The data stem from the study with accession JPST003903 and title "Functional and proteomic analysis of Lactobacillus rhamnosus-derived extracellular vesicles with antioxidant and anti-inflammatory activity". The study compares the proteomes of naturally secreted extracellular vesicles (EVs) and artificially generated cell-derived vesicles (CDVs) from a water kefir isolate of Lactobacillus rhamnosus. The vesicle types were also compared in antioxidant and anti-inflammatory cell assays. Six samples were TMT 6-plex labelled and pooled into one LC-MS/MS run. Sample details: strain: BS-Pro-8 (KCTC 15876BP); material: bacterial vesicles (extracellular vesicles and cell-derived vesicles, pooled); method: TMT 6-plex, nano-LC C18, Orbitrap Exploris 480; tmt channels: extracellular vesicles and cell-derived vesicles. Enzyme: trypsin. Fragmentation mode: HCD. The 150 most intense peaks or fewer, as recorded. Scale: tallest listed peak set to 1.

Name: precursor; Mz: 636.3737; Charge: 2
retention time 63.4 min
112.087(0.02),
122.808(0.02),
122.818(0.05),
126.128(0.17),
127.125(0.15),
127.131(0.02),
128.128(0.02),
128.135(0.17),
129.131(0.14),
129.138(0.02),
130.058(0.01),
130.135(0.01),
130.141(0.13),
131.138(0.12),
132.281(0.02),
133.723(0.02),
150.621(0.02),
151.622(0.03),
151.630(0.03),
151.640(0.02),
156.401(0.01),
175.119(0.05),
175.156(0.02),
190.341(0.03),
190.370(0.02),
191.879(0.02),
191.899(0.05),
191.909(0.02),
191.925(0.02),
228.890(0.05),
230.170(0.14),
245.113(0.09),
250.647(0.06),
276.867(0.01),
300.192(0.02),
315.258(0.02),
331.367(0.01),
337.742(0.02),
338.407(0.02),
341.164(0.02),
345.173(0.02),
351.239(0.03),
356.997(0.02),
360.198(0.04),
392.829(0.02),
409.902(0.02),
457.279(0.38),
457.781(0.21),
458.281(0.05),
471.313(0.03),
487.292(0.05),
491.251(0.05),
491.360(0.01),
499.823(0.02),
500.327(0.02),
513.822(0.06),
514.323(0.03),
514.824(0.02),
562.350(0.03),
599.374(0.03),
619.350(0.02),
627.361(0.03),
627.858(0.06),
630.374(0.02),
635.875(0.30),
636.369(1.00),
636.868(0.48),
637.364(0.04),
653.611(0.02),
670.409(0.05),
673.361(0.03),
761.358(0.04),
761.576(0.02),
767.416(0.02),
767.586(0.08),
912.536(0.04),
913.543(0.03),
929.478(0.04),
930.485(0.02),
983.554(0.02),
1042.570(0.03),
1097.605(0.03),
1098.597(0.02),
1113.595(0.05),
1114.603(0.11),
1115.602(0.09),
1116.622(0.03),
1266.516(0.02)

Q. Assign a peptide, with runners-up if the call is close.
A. (tmt)-LQQAIEANR, probability 90%

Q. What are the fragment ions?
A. imm. R-17 (112.09); reporter (126.13); reporter (127.13); reporter (127.13); reporter (128.13); reporter (128.14); reporter (129.13); reporter (129.14); reporter (130.14); reporter (130.14); reporter (131.14); y(1) (175.12); tag ion (230.17); a(1) (315.26); y(3) (360.20); b(2) (471.31); b(3) (599.37); precursor-18^2 (627.36); precursor-17^2 (627.86); precursor^2 (636.37); precursor^2+i (636.87); b(4) (670.41); y(6) (673.36); b(6) (912.54); b(6)+i (913.54); y(8) (929.48); y(8)+i (930.49); b(8) (1097.61)

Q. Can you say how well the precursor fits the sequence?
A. The calculated m/z comes out at 636.3671, for an error of +10.4 ppm.